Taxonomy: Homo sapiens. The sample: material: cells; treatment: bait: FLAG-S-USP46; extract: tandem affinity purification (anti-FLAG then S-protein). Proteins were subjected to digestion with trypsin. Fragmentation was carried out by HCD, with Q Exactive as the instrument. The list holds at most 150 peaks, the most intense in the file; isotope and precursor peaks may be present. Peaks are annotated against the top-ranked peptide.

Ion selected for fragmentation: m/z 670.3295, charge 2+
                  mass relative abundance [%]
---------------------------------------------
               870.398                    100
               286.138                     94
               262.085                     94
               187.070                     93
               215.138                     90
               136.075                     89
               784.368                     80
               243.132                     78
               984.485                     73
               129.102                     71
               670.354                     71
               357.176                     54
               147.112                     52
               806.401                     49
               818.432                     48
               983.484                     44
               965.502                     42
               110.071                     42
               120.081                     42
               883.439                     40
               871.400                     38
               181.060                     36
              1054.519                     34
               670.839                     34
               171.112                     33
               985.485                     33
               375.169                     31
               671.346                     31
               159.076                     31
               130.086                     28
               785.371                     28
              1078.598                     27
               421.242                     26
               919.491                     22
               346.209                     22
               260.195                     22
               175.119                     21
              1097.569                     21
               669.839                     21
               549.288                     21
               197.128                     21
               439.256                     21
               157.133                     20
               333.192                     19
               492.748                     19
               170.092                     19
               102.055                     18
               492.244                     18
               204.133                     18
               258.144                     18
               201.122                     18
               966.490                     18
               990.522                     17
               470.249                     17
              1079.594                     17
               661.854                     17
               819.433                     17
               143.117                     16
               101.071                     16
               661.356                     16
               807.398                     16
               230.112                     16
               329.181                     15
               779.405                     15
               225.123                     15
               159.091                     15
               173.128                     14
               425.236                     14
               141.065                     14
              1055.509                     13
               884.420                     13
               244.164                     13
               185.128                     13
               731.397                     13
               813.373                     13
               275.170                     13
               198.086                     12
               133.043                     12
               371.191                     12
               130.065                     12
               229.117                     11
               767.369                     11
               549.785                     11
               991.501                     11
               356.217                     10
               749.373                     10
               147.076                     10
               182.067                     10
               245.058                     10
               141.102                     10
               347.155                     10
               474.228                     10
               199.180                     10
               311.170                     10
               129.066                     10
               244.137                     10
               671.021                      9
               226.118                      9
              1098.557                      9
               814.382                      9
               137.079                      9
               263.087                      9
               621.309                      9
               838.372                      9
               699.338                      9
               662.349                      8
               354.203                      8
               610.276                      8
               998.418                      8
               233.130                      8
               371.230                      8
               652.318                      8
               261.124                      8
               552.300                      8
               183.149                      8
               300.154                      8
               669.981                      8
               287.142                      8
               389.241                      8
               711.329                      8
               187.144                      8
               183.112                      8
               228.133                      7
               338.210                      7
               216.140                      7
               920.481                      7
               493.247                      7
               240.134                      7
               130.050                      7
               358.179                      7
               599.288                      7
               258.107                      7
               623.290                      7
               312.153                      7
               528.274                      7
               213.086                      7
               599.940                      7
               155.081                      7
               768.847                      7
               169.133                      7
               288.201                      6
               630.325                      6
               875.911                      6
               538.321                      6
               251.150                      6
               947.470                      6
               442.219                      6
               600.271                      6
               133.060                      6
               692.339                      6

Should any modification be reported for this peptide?
Yes, report oxidation on M8.

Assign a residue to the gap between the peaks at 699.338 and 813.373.
A residue mass of 114.043, that of asparagine (N), matches the observed gap of 114.035.

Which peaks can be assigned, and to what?
147.112 -> y1, 260.195 -> y2, 389.241 -> y3, 552.300 -> y4, 699.338 -> y5, 813.373 -> y6, 870.398 -> y7, 983.484 -> y8, 492.244 -> y8²⁺, 1054.519 -> y9, 187.070 -> b2, 286.138 -> b3, 357.176 -> b4, 129.102 -> y1-H2O, 130.086 -> y1-NH3, 371.230 -> y3-H2O, 806.401 -> y7-CH4SO, 990.522 -> y9-CH4SO, 159.076 -> a2, 258.144 -> a3, 329.181 -> a4, 300.154 -> int. EVA, 102.055 -> immonium E, 136.075 -> immonium Y, 137.079 -> immonium Y+i, 287.142 -> b3+i, 358.179 -> b4+i, 492.748 -> y8²⁺+i, 493.247 -> y8²⁺+2i, 807.398 -> y7-CH4SO+i, 814.382 -> y6+i, 871.400 -> y7+i

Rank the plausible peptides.
GEVALGNM[Oxidation]YELK (high)

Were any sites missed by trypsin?
None were missed.

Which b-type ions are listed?
b2, b3 and b4.